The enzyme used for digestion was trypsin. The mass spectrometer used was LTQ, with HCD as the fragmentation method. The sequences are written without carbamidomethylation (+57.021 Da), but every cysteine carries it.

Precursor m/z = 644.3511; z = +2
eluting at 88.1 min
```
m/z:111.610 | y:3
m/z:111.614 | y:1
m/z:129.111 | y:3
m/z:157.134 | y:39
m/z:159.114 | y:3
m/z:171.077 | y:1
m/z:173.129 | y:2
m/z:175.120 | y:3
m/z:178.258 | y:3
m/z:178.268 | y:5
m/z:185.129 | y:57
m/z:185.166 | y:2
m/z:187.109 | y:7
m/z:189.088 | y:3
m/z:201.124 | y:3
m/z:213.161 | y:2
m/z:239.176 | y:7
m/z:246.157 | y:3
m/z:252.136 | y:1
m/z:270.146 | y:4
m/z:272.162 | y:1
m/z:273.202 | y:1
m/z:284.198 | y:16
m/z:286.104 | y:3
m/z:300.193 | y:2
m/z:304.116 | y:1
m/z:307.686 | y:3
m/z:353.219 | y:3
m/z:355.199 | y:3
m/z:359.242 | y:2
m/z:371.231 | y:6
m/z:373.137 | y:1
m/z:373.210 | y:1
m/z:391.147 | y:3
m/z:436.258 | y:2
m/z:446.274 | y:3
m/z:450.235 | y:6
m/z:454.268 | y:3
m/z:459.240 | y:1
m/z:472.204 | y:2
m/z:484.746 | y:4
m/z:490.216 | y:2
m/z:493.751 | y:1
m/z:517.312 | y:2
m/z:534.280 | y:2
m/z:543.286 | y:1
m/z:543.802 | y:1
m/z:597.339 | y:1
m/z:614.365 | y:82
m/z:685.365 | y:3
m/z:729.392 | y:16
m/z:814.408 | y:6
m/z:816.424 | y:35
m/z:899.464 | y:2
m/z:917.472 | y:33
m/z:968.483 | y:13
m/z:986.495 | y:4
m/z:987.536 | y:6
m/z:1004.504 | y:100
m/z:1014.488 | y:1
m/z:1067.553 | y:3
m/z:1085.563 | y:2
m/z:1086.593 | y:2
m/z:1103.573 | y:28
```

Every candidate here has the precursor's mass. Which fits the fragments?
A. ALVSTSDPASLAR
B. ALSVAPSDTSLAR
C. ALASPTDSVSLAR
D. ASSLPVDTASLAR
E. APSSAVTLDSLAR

A
The counts of b and y ions that match are 16 for A, 10 for B, 6 for C, 5 for D and 4 for E.

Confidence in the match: 99%
Labelled peaks:
  157.134 a2
  159.114 int(VS-CO)
  171.077 int(ST-H2O)
  173.129 int(SL-CO)
  175.120 y1
  185.129 b2
  185.166 int(LV-CO)
  187.109 int(VS)
  189.088 int(ST)
  201.124 int(SL)
  213.161 int(LV)
  246.157 y2
  272.162 int(ASL)
  284.198 b3
  286.104 int(TSD-H2O)
  300.193 int(LVS)
  304.116 int(TSD)
  307.686 y6++
  353.219 b4-H2O
  359.242 y3
  371.231 b4
  391.147 int(STSD)
  446.274 y4
  450.235 y9-H2O++
  454.268 b5-H2O
  459.240 y9++
  493.751 y10-H2O++
  517.312 y5
  543.286 y11-H2O++
  597.339 y6-NH3
  614.365 y6
  729.392 y7
  816.424 y8
  899.464 y9-H2O
  917.472 y9
  986.495 y10-H2O
  1004.504 y10
  1085.563 y11-H2O
  1103.573 y11